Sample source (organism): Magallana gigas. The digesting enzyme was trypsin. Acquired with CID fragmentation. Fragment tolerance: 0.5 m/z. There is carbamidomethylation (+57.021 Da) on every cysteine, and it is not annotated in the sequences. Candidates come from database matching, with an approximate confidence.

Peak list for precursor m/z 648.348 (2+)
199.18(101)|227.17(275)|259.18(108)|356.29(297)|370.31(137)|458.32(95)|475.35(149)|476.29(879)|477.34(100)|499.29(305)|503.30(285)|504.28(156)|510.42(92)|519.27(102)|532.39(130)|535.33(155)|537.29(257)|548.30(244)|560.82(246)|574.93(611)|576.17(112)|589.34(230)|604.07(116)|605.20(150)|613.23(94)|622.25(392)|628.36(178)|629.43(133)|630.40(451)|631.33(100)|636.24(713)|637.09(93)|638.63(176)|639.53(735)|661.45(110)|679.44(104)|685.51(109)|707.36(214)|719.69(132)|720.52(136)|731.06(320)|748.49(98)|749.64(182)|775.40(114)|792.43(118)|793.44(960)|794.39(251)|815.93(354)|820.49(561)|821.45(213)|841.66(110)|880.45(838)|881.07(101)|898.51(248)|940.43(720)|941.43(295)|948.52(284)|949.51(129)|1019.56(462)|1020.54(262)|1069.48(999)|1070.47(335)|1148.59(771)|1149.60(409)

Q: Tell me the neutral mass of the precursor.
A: First m/z − 1.00728, then × 2: 1294.681 Da.

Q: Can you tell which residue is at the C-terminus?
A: Glutamate, symbol E.

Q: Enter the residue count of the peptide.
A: 11 residues long.

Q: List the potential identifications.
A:
#1 ILEFFGLKAEE: 0.99

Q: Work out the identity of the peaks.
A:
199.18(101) a2|227.17(275) b2|259.18(108) ?|356.29(297) b3|370.31(137) ?|458.32(95) ?|475.35(149) ?|476.29(879) y4|477.34(100) y4 isotope|499.29(305) ?|503.30(285) b4|504.28(156) ?|510.42(92) b9^2|519.27(102) ?|532.39(130) ?|535.33(155) y9^2|537.29(257) ?|548.30(244) ?|560.82(246) ?|574.93(611) b10^2|576.17(112) ?|589.34(230) y5|604.07(116) ?|605.20(150) ?|613.23(94) ?|622.25(392) ?|628.36(178) y6-H2O|629.43(133) ?|630.40(451) ?|631.33(100) ?|636.24(713) ?|637.09(93) ?|638.63(176) ?|639.53(735) precursor-H2O^2|661.45(110) ?|679.44(104) ?|685.51(109) ?|707.36(214) b6|719.69(132) ?|720.52(136) ?|731.06(320) ?|748.49(98) ?|749.64(182) ?|775.40(114) y7-H2O|792.43(118) a7|793.44(960) y7|794.39(251) y7 isotope|815.93(354) ?|820.49(561) b7|821.45(213) b7 isotope|841.66(110) ?|880.45(838) ?|881.07(101) ?|898.51(248) ?|940.43(720) y8|941.43(295) y8 isotope|948.52(284) b8|949.51(129) b8 isotope|1019.56(462) b9|1020.54(262) b9 isotope|1069.48(999) y9|1070.47(335) y9 isotope|1148.59(771) b10|1149.60(409) b10 isotope

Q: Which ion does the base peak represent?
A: At m/z 1069.48: y9, corresponding to the last 9 residues (EFFGLKAEE), charge 1+.

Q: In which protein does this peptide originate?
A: Protein disulfide-isomerase (CGI_10026048, K1Q6X5), residues 296 to 306 (not unique: other genes encoding it, 5).

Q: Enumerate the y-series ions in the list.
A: y4, y5, y7, y8 and y9.

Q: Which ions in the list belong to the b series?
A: b2, b3, b4, b6, b7, b8, b9 and b10.